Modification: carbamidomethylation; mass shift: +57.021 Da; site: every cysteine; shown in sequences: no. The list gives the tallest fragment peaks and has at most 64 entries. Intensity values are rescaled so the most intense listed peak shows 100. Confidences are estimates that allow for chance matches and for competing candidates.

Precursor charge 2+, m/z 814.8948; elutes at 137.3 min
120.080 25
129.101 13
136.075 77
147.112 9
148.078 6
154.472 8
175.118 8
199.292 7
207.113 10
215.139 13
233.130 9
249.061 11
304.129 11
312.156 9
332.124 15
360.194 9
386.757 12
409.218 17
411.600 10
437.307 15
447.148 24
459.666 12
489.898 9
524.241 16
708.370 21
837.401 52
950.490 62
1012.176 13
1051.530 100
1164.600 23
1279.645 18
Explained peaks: 175.118: y1, 409.218: y3, 524.241: y4, 708.370: y6, 837.401: y7, 950.490: y8, 1051.530: y9, 1164.600: y10, 1279.645: y11, 332.124: b3-H2O, 447.148: b4-H2O, 215.139: internal LT, 120.080: immonium F, 136.075: immonium Y
First choice: EGYDLTIEALDSFR, probability 99%
Modified residues: none | Chemical formula: C72H109N17O26 | Theoretical neutral mass: 1627.7730 Da | Precursor mass error: +1.3 ppm | Share of listed intensity explained: 73% | Backbone bonds with an ion: 9 of 13 | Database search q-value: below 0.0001 | Protein: Inverted formin-2 (MEDL_12791, A0A8S3QS70) | Location: 169-182 | Observed mass: 1627.775 Da | Stretches of unproven order: E1-Y3, A9-L10, S12-F13

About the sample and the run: Taxonomy: Mytilus edulis. The study tests how isolated mitochondria of the blue mussel respond to acute hypoxia-reoxygenation stress (10 min anoxia then 15 min reoxygenation) compared with normoxic controls. Enriched mitochondrial phosphoproteins were analysed by label-free LC-MS/MS in five biological replicates per condition. Experimental condition: material: digestive gland mitochondria; extract: phosphoprotein enrichment; treatment: normoxic control. Proteins were digested with trypsin. Instrument: Q Exactive.